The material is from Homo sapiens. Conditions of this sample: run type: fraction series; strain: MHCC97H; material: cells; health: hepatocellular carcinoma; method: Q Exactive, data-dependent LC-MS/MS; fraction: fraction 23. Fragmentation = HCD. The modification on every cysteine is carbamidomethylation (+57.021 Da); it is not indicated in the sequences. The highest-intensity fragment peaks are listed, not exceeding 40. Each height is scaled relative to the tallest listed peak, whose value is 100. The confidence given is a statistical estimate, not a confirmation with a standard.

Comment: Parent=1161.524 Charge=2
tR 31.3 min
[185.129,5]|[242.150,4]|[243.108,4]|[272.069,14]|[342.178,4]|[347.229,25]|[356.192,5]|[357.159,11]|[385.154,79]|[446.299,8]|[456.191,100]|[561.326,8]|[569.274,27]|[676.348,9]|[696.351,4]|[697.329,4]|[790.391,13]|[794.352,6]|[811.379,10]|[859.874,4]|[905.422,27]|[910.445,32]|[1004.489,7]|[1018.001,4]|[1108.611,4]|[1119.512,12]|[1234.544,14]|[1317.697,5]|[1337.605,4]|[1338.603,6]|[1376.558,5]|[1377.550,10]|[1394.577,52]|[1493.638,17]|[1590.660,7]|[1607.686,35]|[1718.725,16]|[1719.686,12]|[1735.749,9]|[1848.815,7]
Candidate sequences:
- CQLALQNVCDDVDNDDVSLK at M+1 [90%]
Mods: only the fixed ones; Intensity explained: 92%; Bond coverage: 14 of 19; Organism: Homo sapiens; Observed mass: 2321.033 Da (M+1 peak); Residues whose order the peaks leave open: C1-A4, S18-K20
Interpreted peaks: {"y3 +SLK": 347.23, "y4 +V": 446.30, "y5 +D": 561.33, "y6 +D": 676.35, "y7 +N": 790.39, "y8 +D": 905.42, "y9 +V": 1004.49, "y10 +D": 1119.51, "y11 +D": 1234.54, "y12 +C": 1394.58, "y13 +V": 1493.64, "y14 +N": 1607.69, "y15 +Q": 1735.75, "y16 +L": 1848.82, "y12-H2O": 1376.56, "y12-NH3": 1377.55, "y14-NH3": 1590.66, "y15-NH3": 1718.73, "y15-NH3^2+": 859.87, "b2-NH3": 272.07, "b3-NH3": 385.15, "b4-NH3": 456.19, "b5-NH3": 569.27, "b6-H2O": 696.35, "b6-NH3": 697.33, "b7-NH3": 811.38, "b8-NH3": 910.45, "internal LA": 185.13, "internal QL": 242.15, "internal QN": 243.11, "internal QNV": 342.18, "internal LQN": 356.19}